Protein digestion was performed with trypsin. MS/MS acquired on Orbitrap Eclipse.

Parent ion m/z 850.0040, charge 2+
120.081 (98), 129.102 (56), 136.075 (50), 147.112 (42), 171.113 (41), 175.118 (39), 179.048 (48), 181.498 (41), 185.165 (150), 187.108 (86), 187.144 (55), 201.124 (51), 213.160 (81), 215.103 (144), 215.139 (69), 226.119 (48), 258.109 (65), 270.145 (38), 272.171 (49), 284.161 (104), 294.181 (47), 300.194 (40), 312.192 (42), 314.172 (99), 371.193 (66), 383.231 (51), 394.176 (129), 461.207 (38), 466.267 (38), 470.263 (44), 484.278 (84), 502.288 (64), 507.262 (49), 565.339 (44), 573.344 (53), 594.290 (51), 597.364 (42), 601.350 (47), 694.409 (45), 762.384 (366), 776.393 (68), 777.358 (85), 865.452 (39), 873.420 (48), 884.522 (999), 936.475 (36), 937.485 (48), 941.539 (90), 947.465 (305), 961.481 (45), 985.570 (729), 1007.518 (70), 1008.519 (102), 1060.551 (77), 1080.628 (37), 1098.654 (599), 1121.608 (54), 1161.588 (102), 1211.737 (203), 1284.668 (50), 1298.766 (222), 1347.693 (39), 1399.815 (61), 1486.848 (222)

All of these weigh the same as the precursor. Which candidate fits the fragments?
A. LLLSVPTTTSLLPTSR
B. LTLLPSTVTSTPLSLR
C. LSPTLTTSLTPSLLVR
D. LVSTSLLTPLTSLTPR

Candidate D, LVSTSLLTPLTSLTPR.

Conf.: 99%
Assignments:
175.118 y1 +R
272.171 y2 +P
573.344 y5 +SLT
884.522 y8 +PLT
985.570 y9 +T
1098.654 y10 +L
1211.737 y11 +L
1298.766 y12 +S
1399.815 y13 +T
1486.848 y14 +S
213.160 b2 +LV
300.194 b3 +S
601.350 b6 +TSL
484.278 y9-H2O^2+
1080.628 y10-H2O
597.364 y11-H2O^2+
383.231 b4-H2O
470.263 b5-H2O
185.165 a2
187.108 int VS
187.144 int LT-CO
201.124 int SL
215.139 int LT
294.181 int LTP-H2O
312.192 int LTP